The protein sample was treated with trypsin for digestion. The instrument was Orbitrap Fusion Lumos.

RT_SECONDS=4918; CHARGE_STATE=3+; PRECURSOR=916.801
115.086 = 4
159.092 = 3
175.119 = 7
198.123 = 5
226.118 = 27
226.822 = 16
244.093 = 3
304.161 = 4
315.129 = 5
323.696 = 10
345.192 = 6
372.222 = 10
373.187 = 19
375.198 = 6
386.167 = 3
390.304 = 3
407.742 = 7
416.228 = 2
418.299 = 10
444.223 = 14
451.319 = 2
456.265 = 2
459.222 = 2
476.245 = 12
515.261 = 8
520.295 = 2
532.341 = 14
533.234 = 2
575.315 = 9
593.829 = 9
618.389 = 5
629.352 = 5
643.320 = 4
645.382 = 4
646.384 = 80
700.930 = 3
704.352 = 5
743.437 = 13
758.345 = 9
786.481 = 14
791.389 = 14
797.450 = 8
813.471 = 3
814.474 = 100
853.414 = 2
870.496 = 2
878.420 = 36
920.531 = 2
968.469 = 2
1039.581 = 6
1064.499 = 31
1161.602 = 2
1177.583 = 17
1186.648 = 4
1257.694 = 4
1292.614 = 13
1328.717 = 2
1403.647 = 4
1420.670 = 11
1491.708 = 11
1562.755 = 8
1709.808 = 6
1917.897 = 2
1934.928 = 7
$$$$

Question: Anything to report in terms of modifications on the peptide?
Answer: Yes. The peptide carries the following: a TMTpro tag on the N-terminus.

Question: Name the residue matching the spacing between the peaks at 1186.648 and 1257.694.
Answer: The peaks are 71.046 apart, matching alanine (A) with residue mass 71.037.

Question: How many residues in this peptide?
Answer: 22 residues in total.

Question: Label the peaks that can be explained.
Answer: 814.47 = b5; 646.38 = b3; 878.42 = y8; 1064.50 = y9; 226.12 = int. PQ; 373.19 = int. PQF; 1177.58 = y10; 532.34 = b2; 786.48 = a5; 444.22 = int. APQF; 791.39 = y7; 743.44 = b4; 1292.61 = y11; 476.25 = y4; 1420.67 = y12; 1491.71 = y13; 418.30 = b1; 575.32 = y5; 515.26 = int. PQFAA; 1562.76 = y14; 797.45 = b5-17; 1934.93 = y17; 175.12 = y1; 375.20 = y3; 1039.58 = b7; 1709.81 = y15; 618.39 = a3; 629.35 = b3-17; 704.35 = y6; 198.12 = int. PQ-28; 315.13 = int. AQD; 304.16 = y2; 1186.65 = b8; 1403.65 = y12-17; 643.32 = int. PQFAAQ; 1257.69 = b9; 159.09 = W immonium; 390.30 = a1; 386.17 = int. AAQD; 244.09 = int. QD; 1328.72 = b10; 1917.90 = y17-17; 459.22 = y4-17

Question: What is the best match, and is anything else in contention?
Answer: (tmtpro)-LNNPAPQFAAQDLWSSEVTAER
Certainty: very strong